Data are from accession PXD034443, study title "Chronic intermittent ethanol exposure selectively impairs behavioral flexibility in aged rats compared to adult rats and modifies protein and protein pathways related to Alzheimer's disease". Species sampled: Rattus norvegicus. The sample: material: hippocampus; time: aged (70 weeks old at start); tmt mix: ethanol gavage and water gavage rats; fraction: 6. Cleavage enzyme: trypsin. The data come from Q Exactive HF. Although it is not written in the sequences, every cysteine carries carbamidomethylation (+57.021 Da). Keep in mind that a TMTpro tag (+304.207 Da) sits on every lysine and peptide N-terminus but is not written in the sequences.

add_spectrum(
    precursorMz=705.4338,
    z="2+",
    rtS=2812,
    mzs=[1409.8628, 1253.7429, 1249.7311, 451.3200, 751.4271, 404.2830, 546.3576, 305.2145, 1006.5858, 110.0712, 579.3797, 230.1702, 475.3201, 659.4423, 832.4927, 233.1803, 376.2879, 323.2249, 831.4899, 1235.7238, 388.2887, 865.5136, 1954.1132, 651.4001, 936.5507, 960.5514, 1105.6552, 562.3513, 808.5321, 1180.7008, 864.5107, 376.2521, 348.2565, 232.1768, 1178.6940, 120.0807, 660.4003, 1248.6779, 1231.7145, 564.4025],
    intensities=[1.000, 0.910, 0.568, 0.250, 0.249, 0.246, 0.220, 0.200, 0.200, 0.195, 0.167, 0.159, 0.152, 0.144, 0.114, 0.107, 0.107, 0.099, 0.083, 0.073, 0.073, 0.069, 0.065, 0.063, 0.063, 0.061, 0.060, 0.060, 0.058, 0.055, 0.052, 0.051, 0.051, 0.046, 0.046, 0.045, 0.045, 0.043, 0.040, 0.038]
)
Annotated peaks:
- 451.32: y1
- 579.38: y2
- 751.43: y4
- 864.51: y5
- 1006.59: y7
- 404.28: b1
- 475.32: b2
- 546.36: b3
- 659.44: b4
- 831.49: b6
- 562.35: y2-NH3
- 376.29: a1
- 1409.86: p
- 305.21: intact tag
Best match: VAAIGDQK (prob. 0.99)
Mods: only the fixed ones
Chemical formula: C50[13C]14H110N12[15N]4O18
Monoisotopic mass: 1408.8535 Da
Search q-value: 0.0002
Protein: Arf-GAP with Rho-GAP domain, ANK repeat and PH domain-containing protein 1 (Arap1, A0A8I6AQA1)
Residues: 383-390